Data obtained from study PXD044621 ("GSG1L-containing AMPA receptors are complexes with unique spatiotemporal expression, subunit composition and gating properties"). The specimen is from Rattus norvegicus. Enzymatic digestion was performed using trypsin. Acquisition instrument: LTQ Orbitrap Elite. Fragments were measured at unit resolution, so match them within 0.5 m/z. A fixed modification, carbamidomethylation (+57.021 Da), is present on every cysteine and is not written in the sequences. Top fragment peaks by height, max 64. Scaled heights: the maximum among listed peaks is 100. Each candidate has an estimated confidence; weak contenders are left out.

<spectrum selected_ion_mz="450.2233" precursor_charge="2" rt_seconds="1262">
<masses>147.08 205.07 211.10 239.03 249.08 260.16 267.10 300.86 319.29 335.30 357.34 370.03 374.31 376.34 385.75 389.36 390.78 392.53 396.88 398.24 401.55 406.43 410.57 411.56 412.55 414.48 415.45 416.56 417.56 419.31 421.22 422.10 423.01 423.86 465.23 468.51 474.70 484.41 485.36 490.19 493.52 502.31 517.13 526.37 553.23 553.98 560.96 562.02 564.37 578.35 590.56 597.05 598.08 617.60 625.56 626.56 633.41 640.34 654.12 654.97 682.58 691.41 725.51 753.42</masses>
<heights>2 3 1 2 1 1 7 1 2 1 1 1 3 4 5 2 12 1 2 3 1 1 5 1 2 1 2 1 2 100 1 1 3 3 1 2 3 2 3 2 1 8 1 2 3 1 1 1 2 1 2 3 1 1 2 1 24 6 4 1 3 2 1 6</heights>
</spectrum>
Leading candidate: [+27.9949]-THMQNIK 80%; or T[+27.9949]HMQNIK 5%
Interpreted peaks for the leading candidate: y(5) = 633.41, y(4) = 502.31, b(2) = 267.10, b(5) = 640.34, y(6)++ = 385.75, b(3) = 398.24, y(4)-NH3 = 485.36, y(3) = 374.31, b(4) = 526.37